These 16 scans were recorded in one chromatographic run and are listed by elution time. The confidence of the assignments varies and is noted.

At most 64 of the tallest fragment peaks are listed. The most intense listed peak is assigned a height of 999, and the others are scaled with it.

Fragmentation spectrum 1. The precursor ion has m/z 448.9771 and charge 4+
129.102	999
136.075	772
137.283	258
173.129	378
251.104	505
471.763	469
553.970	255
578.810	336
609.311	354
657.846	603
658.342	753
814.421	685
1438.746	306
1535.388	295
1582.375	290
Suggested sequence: VTDYGTVDKPPKMEGR
Confidence: strong
Competing matches: none
Modified residues: none | Error: -1.8 ppm | Bond coverage: 4 of 15
Assigned peaks:
y7	814.42
y8++	471.76
y10++	578.81
y12++	657.85
a2	173.13
immonium Y	136.08

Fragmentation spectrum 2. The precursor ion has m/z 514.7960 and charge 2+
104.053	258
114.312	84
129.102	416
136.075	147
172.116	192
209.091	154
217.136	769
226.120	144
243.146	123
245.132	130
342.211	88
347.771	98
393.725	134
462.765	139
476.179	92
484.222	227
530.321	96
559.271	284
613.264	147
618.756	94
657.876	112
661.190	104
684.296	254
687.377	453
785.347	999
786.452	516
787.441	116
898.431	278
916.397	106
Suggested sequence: NKVNDILGR
Confidence: strong
Competing matches: none
Modified residues: none | Error: +0.0 ppm | Bond coverage: 2 of 8
Assigned peaks:
y6	687.38
y7	786.45
y7++	393.73
b2	243.15
b3	342.21
b2-NH3	226.12

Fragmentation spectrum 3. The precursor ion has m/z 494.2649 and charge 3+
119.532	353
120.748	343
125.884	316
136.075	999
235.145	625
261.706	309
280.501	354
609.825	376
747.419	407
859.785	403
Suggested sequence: YVDVKEPFKAER
Confidence: weak
Competing matches: none
Assigned peaks:
y6	747.42
y10++	609.83
a2	235.15
immonium Y	136.08

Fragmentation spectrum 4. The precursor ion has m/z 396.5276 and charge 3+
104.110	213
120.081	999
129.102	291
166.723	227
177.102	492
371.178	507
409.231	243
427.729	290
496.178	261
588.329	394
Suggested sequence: EGFLDEHNVK
Confidence: weak
Competing matches: none
Assigned peaks:
y6++	371.18
y7++	427.73
y1-H2O	129.10
internal DEHN	496.18
immonium F	120.08

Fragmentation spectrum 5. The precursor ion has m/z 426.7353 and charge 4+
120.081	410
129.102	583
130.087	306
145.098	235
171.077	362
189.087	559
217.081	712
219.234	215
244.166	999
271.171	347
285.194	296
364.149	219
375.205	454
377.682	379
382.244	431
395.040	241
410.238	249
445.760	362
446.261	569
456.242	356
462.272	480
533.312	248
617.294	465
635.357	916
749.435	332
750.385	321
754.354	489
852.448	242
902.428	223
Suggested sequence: KGVPIDNLIHGGAQER
Confidence: strong
Competing matches: none
Modified residues: none | Error: +0.4 ppm | Bond coverage: 4 of 15
Assigned peaks:
y6	617.29
y7	754.35
y7++	377.68
b3	285.19
b4	382.24
b8-H2O++	410.24

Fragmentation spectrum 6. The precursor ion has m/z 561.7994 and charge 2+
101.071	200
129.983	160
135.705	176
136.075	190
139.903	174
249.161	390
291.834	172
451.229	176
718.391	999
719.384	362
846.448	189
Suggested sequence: YIQPAVFER
Confidence: strong
Competing matches: none
Modified residues: none | Error: -2.4 ppm | Bond coverage: 3 of 8
Assigned peaks:
y3	451.23
y6	718.39
y7	846.45
a2	249.16
immonium Q	101.07
immonium Y	136.08

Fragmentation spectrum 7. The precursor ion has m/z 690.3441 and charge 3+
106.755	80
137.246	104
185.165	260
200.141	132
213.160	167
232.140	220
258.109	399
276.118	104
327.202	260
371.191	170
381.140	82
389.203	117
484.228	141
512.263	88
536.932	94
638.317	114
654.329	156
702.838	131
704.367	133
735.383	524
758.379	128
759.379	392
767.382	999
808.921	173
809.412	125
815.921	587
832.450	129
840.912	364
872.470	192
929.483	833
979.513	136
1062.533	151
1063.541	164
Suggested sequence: SSTLFPQM[+15.9949]VGHTIAVHDGR
Confidence: strong
Competing matches: none
Modified residues: oxidation on M8 | Error: -2.7 ppm | Bond coverage: 7 of 18
Assigned peaks:
y2	232.14
y4	484.23
y6	654.33
y10	1062.53
y14++	767.38
y15++	840.91
b3	276.12
b4	389.20
y14-CH4SO++	735.38
y14-H2O++	758.38
y15-CH4SO++	808.92
b3-H2O	258.11
b4-H2O	371.19
y10 isotope	1063.54

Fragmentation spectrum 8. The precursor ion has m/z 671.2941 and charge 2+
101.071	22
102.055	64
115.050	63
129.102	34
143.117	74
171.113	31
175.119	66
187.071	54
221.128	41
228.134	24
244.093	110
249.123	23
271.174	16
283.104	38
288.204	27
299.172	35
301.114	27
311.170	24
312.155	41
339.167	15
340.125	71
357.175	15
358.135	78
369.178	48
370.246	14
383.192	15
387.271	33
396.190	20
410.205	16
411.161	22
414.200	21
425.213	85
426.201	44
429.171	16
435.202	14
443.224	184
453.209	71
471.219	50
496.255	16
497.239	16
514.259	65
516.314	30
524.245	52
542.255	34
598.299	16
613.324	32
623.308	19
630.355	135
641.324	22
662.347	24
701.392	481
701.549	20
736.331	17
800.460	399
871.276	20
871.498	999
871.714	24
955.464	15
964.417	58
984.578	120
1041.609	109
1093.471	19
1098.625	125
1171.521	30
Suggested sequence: TFEPMMDSEVR
Confidence: strong
Competing matches: none
Modified residues: none | Error: -0.3 ppm | Bond coverage: 4 of 10
Assigned peaks:
y1	175.12
y6	736.33
y8	964.42
y9	1093.47
b2	249.12
a2	221.13
immonium E	102.06
Further peaks fit a co-eluting peptide: GGEGGIAVANEVIR, 2+, precursor 671.36. Ions: b2 115.05, b3 244.09, y2 288.20, b4 301.11, b5 358.14, y3 387.27, b6 471.22, y4 516.31, b7 542.26, y5 630.36, b8 641.32, y6 701.39, y7 800.46, y8 871.50, y9 984.58, y10 1041.61, y11 1098.63

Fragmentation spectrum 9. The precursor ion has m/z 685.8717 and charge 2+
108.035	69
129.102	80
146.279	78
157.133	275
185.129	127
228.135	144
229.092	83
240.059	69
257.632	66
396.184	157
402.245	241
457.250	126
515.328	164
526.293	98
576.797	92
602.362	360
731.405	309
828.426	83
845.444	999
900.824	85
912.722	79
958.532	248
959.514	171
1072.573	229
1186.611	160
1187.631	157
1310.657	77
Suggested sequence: ALNNLNESLGGLR
Confidence: very strong
Competing matches: none
Modified residues: none | Error: -1.8 ppm | Bond coverage: 8 of 12
Assigned peaks:
y4	402.25
y5	515.33
y6	602.36
y7	731.41
y8	845.44
y9	958.53
y10	1072.57
y11	1186.61
b2	185.13
b5	526.29
y8-NH3	828.43
b4-NH3	396.18
a2	157.13
internal LN	228.14
internal NN	229.09

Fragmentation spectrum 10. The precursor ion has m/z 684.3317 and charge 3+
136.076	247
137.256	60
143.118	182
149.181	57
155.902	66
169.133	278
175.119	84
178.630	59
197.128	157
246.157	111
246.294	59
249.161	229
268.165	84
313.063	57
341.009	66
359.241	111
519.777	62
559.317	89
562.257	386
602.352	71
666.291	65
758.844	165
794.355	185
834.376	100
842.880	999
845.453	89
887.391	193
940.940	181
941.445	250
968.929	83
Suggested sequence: GIPVPAGEEFSSYDEAARR
Confidence: strong
Competing matches: none
Modified residues: none | Error: -1.1 ppm | Bond coverage: 5 of 18
Assigned peaks:
y1	175.12
y14++	794.36
y15++	842.88
y17++	940.94
b3	268.17
a2	143.12
internal PV-CO	169.13
internal PV	197.13
immonium Y	136.08
y17++ isotope	941.45

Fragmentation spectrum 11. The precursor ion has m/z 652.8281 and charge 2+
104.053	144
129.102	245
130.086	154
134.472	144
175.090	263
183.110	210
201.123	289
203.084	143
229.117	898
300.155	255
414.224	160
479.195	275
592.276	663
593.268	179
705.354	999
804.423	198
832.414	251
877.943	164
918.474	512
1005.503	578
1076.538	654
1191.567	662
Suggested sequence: IDASNVLLNCDK
Confidence: very strong
Competing matches: none
Modified residues: none | Error: -2.0 ppm | Bond coverage: 8 of 11
Assigned peaks:
y4	479.20
y5	592.28
y6	705.35
y7	804.42
y8	918.47
y9	1005.50
y10	1076.54
y11	1191.57
b2	229.12
b3	300.16
y1-H2O	129.10
y1-NH3	130.09
a2	201.12

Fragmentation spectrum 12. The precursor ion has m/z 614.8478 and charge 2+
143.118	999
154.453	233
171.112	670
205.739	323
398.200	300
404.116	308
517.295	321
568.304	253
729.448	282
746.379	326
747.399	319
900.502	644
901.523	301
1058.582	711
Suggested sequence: AVSANGLVDALAK
Confidence: strong
Competing matches: none
Modified residues: none | Error: -1.0 ppm | Bond coverage: 4 of 12
Assigned peaks:
y5	517.30
y7	729.45
y9	900.50
y11	1058.58
b2	171.11
a2	143.12

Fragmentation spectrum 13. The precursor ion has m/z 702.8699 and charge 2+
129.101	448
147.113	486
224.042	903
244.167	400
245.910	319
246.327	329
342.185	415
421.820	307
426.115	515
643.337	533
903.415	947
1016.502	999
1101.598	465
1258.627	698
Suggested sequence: RAGMQVMELLEK
Confidence: strong
Competing matches: none
Modified residues: none | Error: -0.9 ppm | Bond coverage: 4 of 11
Assigned peaks:
y1	147.11
b6	643.34
b8	903.42
b9	1016.50
b11	1258.63
y1-H2O	129.10

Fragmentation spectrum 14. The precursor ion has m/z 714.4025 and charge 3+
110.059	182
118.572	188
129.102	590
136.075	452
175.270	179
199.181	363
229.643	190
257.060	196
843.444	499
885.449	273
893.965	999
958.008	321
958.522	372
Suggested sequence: ILKTEILDRLNTLDDNVR
Confidence: weak
Competing matches: none
Assigned peaks:
y14++	843.44
y15++	893.97
y16++	958.01
y15-NH3++	885.45
a2	199.18

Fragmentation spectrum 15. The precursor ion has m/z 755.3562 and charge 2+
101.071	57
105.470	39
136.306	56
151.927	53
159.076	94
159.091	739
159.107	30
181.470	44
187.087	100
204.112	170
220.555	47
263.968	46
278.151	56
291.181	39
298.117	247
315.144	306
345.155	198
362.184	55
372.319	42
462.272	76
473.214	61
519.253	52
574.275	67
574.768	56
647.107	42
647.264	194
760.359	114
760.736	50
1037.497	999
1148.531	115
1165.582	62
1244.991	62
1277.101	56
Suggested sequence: SAWQPDSFEAIMK
Confidence: strong
Competing matches: none
Modified residues: none | Error: +0.6 ppm | Bond coverage: 5 of 12
Assigned peaks:
y2	278.15
y4	462.27
y9	1037.50
y9++	519.25
b2	159.08
b3	345.16
b4	473.21
y10-NH3	1148.53
y10-H2O++	574.28
y10-NH3++	574.77
internal WQ	315.14
internal PDSFEA	647.26
immonium Q	101.07
immonium W	159.09

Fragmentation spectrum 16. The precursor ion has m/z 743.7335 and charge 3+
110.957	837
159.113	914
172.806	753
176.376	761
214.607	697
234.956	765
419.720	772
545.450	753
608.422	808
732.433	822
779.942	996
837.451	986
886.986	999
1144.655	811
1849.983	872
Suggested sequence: SVGNVVDPVELAQKYGVDALR
Confidence: weak
Competing matches: none
Assigned peaks:
y14++	779.94
y15++	837.45
y16++	886.99
a2	159.11

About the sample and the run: Derived from Eubacterium maltosivorans. Sample conditions: material: cells; medium: basal medium with 2.5 g/L peptone and 2.5 g/L yeast extract; treatment: carnitine; dose: 20 mM; time: late exponential phase. For digestion, trypsin was used. Acquisition details: instrument Orbitrap Exploris 480, fragmentation HCD.